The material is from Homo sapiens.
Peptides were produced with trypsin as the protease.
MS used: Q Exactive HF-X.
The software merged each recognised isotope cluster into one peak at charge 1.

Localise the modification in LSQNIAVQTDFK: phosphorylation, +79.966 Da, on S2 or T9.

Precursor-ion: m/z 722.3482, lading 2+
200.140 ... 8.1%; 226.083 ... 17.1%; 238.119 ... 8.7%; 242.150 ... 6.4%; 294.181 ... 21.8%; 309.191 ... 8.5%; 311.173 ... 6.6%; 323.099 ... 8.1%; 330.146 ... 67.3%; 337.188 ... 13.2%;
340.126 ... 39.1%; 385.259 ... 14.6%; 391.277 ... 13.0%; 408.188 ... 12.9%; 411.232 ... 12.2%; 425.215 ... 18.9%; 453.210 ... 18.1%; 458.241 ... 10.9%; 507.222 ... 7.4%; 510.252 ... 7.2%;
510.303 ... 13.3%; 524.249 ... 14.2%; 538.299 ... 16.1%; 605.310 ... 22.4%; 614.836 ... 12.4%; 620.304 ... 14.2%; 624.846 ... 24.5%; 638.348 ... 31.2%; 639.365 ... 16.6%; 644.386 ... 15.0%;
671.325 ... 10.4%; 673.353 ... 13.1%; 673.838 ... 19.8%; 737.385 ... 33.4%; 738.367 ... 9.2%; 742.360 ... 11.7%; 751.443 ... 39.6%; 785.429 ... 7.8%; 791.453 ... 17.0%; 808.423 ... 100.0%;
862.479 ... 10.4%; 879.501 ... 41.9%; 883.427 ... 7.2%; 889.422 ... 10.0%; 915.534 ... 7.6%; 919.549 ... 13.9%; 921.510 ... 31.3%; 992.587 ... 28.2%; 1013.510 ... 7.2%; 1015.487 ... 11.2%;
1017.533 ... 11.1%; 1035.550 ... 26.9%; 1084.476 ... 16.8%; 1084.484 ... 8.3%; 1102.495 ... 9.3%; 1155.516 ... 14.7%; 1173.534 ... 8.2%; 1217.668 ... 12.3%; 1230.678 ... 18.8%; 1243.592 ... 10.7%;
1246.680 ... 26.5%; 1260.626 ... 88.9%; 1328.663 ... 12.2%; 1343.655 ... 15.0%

The modification must be on S2, not on T9, to fit y6 at 737.385, y7 at 808.423 and y8 at 921.510. The site is S2, and the peptide is written LS(ph)QNIAVQTDFK.

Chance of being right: 0.99
Peaks accounted for: 294.181 y2, 311.173 b3-H3PO4, 425.215 b4-H3PO4, 510.252 y4, 538.299 b5-H3PO4, 620.304 y5-H2O, 737.385 y6, 808.423 y7, 921.510 y8, 1017.533 y9-H2O, 1035.550 y9